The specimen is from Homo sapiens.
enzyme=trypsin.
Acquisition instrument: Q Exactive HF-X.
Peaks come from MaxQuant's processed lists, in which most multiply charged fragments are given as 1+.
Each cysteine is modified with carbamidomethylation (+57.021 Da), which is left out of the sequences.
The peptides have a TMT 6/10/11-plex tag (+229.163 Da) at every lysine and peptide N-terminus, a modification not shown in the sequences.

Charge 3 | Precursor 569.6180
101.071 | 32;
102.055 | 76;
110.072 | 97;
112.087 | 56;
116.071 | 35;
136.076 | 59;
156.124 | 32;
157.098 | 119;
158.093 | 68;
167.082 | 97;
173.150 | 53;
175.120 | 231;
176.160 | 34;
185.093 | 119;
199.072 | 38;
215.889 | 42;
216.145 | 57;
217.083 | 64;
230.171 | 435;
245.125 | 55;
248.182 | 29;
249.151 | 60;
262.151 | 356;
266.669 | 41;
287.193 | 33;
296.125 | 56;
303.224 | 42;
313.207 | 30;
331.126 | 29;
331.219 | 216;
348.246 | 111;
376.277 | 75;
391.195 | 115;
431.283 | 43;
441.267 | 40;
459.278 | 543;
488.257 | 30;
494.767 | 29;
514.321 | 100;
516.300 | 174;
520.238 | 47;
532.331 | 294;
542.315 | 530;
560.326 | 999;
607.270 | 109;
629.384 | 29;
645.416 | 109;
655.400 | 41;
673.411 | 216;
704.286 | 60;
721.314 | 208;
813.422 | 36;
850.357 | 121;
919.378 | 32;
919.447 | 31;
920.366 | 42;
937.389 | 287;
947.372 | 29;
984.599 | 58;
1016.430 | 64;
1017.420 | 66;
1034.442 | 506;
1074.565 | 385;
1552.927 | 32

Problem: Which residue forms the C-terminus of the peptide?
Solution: R (arginine).

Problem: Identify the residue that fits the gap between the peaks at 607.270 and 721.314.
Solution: Observed difference: 114.044. Matching residue: asparagine (N). Residue mass: 114.043.

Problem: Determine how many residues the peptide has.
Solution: Length: 13 residues.

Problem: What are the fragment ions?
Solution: 175.120 (y1 +R) | 262.151 (y2 +S) | 391.195 (y3 +E) | 520.238 (y4 +E) | 607.270 (y5 +S) | 721.314 (y6 +N) | 850.357 (y7 +E) | 937.389 (y8 +S) | 1034.442 (y9 +P) | 331.219 (b1 +T) | 459.278 (b2 +Q) | 560.326 (b3 +T) | 673.411 (b4 +L) | 158.093 (y1-NH3) | 245.125 (y2-NH3) | 704.286 (y6-NH3) | 919.378 (y8-H2O) | 920.366 (y8-NH3) | 1016.430 (y9-H2O) | 1017.420 (y9-NH3) | 441.267 (b2-H2O) | 542.315 (b3-H2O) | 655.400 (b4-H2O) | 303.224 (a1) | 431.283 (a2) | 532.331 (a3) | 645.416 (a4) | 157.098 (int(PS-CO)) | 167.082 (int(PS-H2O)) | 185.093 (int(PS)) | 199.072 (int(SE-H2O)) | 217.083 (int(SE)) | 331.126 (int(SEN)) | 101.071 (imm(Q)) | 102.055 (imm(E)) | 112.087 (imm(R-NH3)) | 230.171 (intact tag)

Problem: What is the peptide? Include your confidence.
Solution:
#1 TQTLPSENSEESR [99%]

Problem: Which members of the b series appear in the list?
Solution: b1, b2, b3 and b4.

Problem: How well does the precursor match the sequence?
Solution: From the calculated m/z, 569.6180, an error of 0.0 ppm follows.